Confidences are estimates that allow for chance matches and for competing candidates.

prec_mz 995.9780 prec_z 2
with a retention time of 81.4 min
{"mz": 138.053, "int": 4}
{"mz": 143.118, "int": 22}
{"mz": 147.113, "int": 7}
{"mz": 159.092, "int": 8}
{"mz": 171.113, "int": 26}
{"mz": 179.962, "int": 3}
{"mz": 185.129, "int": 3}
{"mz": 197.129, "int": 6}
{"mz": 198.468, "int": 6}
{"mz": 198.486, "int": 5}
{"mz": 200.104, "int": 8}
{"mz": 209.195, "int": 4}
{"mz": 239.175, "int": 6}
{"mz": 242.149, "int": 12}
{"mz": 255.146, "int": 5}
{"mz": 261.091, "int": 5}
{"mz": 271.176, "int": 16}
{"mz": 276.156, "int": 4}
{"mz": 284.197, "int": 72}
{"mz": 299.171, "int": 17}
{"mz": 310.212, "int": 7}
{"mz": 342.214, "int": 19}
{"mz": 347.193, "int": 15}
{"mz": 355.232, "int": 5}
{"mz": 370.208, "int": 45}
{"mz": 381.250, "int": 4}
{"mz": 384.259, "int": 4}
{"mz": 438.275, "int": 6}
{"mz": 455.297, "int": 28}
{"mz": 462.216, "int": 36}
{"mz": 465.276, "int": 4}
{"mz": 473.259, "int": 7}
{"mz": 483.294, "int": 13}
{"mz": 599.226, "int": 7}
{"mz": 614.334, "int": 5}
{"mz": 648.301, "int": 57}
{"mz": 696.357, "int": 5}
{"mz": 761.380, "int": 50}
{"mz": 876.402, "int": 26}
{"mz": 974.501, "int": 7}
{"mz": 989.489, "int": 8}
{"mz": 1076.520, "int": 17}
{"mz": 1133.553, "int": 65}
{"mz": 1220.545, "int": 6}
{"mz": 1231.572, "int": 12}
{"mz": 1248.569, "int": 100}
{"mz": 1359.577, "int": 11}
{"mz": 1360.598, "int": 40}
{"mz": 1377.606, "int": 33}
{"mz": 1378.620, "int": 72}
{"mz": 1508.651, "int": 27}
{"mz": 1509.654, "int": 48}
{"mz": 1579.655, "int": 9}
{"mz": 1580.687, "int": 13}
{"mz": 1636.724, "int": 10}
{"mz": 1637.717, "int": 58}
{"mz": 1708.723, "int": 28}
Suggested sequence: GIIAGAMEN[Deamidated]GSLDLWDAEK
Confidence in the match: confident
Mods: deamidation on N9 | Elemental formula: C86H135N21O31S | Bond coverage: 16 of 18 | Organism: Sordaria macrospora | Measured neutral mass: 1989.941 Da | Stretches of unproven order: G1-I2, G5-A6
Ions assigned: y1 = 147.113 | y2 = 276.156 | y3 = 347.193 | y4 = 462.216 | y5 = 648.301 | y6 = 761.380 | y7 = 876.402 | y8 = 989.489 | y9 = 1076.520 | y10 = 1133.553 | y11 = 1248.569 | y12 = 1377.606 | y13 = 1508.651 | y15 = 1636.724 | b2 = 171.113 | b3 = 284.197 | b4 = 355.232 | b6 = 483.294 | b7 = 614.334 | y11-17 = 1231.572 | y12-17 = 1360.598 | b6-18 = 465.276 | a2 = 143.118 | a6 = 455.297 | internal-IA = 185.129 | internal-AGA = 200.104 | internal-IAG = 242.149 | internal-ME = 261.091 | immonium W = 159.092 | y13 M+1 = 1509.654

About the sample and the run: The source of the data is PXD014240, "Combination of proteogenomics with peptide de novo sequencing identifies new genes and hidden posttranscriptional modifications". Derived from Sordaria macrospora. Sample conditions: strain: R19027 (wild type); genotype: wild type; genome: PRJNA391581; material: mycelium; time: 7 days; medium: BMM liquid medium; method: trypsin digestion, pH 8. The digest was prepared with trypsin.